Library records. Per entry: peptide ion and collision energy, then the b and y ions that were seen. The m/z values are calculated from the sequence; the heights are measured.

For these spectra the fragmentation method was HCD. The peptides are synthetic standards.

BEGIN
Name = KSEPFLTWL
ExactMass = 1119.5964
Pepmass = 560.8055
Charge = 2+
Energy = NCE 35
idx,Product m/z,int,label
1,132.102,919,y1+
2,216.134,80,b2+
3,295.153,10,b5++
4,318.181,999,y2+
5,345.177,370,b3+
6,351.695,20,b6++
7,402.219,80,b7++
8,419.229,110,y3+
9,589.298,330,b5+
10,702.382,390,b6+
11,776.434,70,y6+
12,803.430,739,b7+
13,989.509,140,b8+
END

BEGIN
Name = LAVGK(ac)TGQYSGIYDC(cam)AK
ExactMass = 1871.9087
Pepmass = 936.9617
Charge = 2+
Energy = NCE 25
idx,Product m/z,int,label
1,147.113,60,y1+
2,185.128,160,b2+
3,218.150,40,y2+
4,284.197,60,b3+
5,341.218,40,b4+
6,378.181,170,y3+
7,493.208,250,y4+
8,511.324,290,b5+
9,612.372,200,b6+
10,656.271,420,y5+
11,766.856,110,y13++
12,769.355,50,y6+
13,795.367,529,y14++
14,797.452,120,b8+
15,826.376,270,y7+
16,844.901,939,y15++
17,880.420,110,y16++
18,913.408,549,y8+
19,960.515,110,b9+
20,1076.472,549,y9+
21,1204.530,180,y10+
22,1217.652,150,b12+
23,1261.552,799,y11+
24,1362.599,999,y12+
25,1380.716,50,b13+
26,1532.705,120,y13+
27,1589.726,240,y14+
END

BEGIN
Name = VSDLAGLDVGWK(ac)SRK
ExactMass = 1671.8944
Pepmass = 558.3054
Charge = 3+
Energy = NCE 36
idx,Product m/z,int,label
1,147.113,40,y1+
2,187.108,250,b2+
3,302.135,210,b3+
4,303.214,20,y2+
5,390.246,140,y3+
6,402.230,130,y6++
7,415.219,20,b4+
8,451.764,200,y7++
9,509.277,140,y8++
10,560.352,220,y4+
11,565.819,80,y9++
12,594.330,280,y10++
13,629.849,410,y11++
14,686.391,130,y12++
15,743.904,90,y13++
16,746.431,190,y5+
17,787.420,160,y14++
18,803.452,999,y6+
19,902.521,490,y7+
20,1017.548,589,y8+
21,1130.632,140,y9+
22,1187.653,410,y10+
23,1258.690,220,y11+
END